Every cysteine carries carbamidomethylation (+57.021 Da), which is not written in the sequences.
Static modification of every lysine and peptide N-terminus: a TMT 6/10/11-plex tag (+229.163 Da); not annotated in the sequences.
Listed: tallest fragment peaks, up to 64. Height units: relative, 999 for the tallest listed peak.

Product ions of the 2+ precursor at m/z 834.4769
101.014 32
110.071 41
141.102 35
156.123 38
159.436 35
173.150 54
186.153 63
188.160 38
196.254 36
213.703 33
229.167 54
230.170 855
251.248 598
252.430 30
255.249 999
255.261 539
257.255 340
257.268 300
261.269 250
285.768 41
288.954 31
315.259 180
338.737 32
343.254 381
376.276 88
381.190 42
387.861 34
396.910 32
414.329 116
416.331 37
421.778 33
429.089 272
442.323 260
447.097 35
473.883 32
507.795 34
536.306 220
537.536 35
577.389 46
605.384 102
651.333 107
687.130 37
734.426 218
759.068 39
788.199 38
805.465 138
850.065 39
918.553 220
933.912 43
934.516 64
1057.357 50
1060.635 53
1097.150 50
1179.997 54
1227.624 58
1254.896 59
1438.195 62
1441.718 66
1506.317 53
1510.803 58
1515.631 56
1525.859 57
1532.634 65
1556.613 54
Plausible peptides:
- LVYEALVDCK, probability 0.99
Mods: only the fixed ones
Precursor error: +1.4 ppm
Share of listed intensity explained: 37%
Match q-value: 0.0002
From protein: Eukaryotic translation initiation factor 3 subunit M (EIF3M, A0A3Q2DDB3)
Organism: Cyprinodon variegatus
Measured neutral mass: 1666.939 Da
Order not shown by the fragments: none
Annotated peaks:
101.014 32 ?
110.071 41 ?
141.102 35 ?
156.123 38 ?
159.436 35 ?
173.150 54 ?
186.153 63 ?
188.160 38 ?
196.254 36 ?
213.703 33 ?
229.167 54 ?
230.170 855 intact tag
251.248 598 ?
252.430 30 ?
255.249 999 ?
255.261 539 ?
257.255 340 ?
257.268 300 ?
261.269 250 ?
285.768 41 ?
288.954 31 ?
315.259 180 a(1)
338.737 32 ?
343.254 381 b(1)
376.276 88 y(1)
381.190 42 ?
387.861 34 ?
396.910 32 ?
414.329 116 a(2)
416.331 37 ?
421.778 33 ?
429.089 272 ?
442.323 260 b(2)
447.097 35 ?
473.883 32 ?
507.795 34 ?
536.306 220 y(2)
537.536 35 ?
577.389 46 a(3)
605.384 102 b(3)
651.333 107 y(3)
687.130 37 ?
734.426 218 b(4)
759.068 39 ?
788.199 38 ?
805.465 138 b(5)
850.065 39 ?
918.553 220 b(6)
933.912 43 ?
934.516 64 y(6)
1057.357 50 ?
1060.635 53 ?
1097.150 50 ?
1179.997 54 ?
1227.624 58 ?
1254.896 59 ?
1438.195 62 ?
1441.718 66 ?
1506.317 53 ?
1510.803 58 ?
1515.631 56 ?
1525.859 57 ?
1532.634 65 ?
1556.613 54 ?

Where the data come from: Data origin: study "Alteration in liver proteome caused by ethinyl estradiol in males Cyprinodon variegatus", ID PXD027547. organism=Cyprinodon variegatus. The digesting enzyme was trypsin. Acquisition instrument: LTQ Orbitrap Elite.